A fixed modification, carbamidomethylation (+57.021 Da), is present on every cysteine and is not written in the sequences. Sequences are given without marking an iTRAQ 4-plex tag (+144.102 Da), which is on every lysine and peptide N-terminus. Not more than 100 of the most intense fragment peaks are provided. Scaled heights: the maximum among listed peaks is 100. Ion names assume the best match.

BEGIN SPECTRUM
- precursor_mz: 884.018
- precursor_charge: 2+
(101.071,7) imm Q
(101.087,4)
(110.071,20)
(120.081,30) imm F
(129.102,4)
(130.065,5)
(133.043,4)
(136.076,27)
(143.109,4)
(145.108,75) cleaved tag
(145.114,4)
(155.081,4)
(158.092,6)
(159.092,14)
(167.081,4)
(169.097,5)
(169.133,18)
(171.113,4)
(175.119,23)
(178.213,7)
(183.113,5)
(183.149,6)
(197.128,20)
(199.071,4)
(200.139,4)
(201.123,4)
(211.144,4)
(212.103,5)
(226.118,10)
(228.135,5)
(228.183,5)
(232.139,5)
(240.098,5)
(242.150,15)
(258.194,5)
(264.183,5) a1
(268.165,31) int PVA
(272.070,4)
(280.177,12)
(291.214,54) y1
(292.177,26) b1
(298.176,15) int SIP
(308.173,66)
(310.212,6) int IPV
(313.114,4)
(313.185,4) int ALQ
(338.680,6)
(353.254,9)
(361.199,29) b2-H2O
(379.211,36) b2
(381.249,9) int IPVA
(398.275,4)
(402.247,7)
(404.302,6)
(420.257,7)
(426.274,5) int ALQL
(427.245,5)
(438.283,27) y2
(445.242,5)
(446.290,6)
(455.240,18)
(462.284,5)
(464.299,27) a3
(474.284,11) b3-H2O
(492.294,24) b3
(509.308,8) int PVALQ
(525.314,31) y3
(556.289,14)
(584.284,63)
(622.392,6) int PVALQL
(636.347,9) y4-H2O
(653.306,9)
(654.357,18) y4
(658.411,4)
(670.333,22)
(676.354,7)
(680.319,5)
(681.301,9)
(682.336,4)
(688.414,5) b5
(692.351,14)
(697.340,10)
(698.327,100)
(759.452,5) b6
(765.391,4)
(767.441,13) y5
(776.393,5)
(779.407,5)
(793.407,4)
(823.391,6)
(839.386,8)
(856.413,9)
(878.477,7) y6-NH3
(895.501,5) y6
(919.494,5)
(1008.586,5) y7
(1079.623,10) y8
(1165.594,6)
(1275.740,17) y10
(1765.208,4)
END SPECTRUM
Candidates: {"FSIPVALQLESFK": "99%"}
Modified residues: only the fixed ones; Elemental formula: C79[13C]6H135N17[15N]2O21; Share of listed intensity explained: 43%; Protein's organism: Mus musculus; Observed mass: 1766.021 Da; Residues the ladder does not order: P4-V5

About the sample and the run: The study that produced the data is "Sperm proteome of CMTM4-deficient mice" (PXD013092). The material is from Mus musculus. The sample: material: sperm; itraq mix: Cmtm4 knockout and wild type. Proteins were subjected to digestion with trypsin. Tandem mass spectra were obtained on Q Exactive.